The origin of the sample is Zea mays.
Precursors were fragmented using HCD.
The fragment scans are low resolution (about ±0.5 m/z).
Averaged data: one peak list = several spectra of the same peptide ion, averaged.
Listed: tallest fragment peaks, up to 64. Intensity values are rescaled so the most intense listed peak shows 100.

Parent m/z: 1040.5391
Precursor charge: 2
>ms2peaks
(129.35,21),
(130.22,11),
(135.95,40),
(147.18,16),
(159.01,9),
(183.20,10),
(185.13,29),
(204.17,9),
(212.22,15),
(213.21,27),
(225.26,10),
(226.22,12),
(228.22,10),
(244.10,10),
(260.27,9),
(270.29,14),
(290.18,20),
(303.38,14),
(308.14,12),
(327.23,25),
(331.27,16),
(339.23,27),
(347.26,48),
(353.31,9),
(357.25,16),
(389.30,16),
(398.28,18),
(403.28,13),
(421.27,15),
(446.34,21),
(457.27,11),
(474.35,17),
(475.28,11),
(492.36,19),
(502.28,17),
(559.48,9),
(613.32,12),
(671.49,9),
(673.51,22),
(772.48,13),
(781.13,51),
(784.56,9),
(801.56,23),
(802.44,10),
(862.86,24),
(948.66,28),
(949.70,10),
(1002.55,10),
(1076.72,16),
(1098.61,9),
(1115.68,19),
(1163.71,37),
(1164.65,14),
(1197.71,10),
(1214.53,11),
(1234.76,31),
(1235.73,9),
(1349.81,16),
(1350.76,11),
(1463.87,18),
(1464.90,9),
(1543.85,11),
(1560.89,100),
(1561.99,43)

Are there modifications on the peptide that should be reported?
None.

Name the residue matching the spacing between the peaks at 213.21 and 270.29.
The gap amounts to 57.08; the matching residue is glycine (G) at residue mass 57.02.

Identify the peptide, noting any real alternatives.
LVGSYPNDASQFQNLVSLK [99%]

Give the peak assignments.
135.95  Y immonium
147.18  y1+
213.21  b2+
260.27  y2+
270.29  b3+
339.23  b4-H2O+
347.26  y3+
357.25  b4+
446.34  y4+
492.36  a5+
502.28  b5-H2O+
559.48  y5+
673.51  y6+
781.13  y14++
784.56  y7-NH3+
801.56  y7+
802.44  y7+ M+1
948.66  y8+
949.70  y8+ M+1
1076.72  y9+
1163.71  y10+
1164.65  y10+ M+1
1234.76  y11+
1235.73  y11+ M+1
1349.81  y12+
1350.76  y12+ M+1
1463.87  y13+
1464.90  y13+ M+1
1543.85  y14-NH3+
1560.89  y14+
1561.99  y14+ M+1

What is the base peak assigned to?
Assignment for m/z 1560.89: y14+, i.e. the last 14 residues (PNDASQFQNLVSLK), charge 1+.

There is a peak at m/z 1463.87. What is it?
The peak at m/z 1463.87 is the ion y13+, which here means the last 13 residues (NDASQFQNLVSLK), charge 1+.

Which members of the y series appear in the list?
y1, y2, y3, y4, y5, y6, y7, y8, y9, y10, y11, y12, y13 and y14.